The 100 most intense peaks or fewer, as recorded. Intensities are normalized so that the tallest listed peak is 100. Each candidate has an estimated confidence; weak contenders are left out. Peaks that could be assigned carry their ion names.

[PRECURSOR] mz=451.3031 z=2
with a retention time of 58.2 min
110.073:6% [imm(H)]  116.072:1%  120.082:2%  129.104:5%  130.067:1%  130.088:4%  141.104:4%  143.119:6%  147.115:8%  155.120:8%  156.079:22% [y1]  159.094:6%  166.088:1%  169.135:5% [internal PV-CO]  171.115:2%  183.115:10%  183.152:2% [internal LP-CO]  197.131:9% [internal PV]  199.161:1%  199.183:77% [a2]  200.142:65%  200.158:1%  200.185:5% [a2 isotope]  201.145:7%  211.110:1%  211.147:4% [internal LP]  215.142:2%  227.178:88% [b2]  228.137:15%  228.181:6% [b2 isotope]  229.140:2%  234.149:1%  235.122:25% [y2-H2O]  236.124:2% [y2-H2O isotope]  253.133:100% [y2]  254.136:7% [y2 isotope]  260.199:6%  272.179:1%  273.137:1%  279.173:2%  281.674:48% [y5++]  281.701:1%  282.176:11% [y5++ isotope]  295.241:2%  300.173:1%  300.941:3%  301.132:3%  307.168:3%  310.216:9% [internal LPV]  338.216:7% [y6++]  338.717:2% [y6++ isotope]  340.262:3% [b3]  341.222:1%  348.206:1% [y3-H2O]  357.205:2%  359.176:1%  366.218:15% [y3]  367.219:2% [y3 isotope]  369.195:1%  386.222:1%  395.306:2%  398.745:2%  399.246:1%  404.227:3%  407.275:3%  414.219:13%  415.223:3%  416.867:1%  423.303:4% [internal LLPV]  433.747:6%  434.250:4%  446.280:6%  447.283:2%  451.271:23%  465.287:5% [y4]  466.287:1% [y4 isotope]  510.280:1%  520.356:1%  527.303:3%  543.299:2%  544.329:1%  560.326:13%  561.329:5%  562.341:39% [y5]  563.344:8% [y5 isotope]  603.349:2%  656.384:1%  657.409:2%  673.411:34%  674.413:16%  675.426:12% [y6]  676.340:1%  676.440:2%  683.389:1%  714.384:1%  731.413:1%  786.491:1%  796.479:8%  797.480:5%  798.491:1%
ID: LLLPVLPH [very high]
Theoretical neutral mass: 900.5797 Da; Precursor mass error: +13.3 ppm; Bond coverage: 6 of 7; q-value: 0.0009; Taxon: Leuconostoc gasicomitatum; Cleavage: one end was not made by the enzyme

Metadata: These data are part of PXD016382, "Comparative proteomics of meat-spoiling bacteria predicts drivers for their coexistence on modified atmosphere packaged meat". Recorded for this sample: material: bacterial cells; medium: meat simulation medium; time: exponential growth phase. Digested with trypsin. The measurements used Q Exactive HF-X as the mass spectrometer and HCD for fragmentation.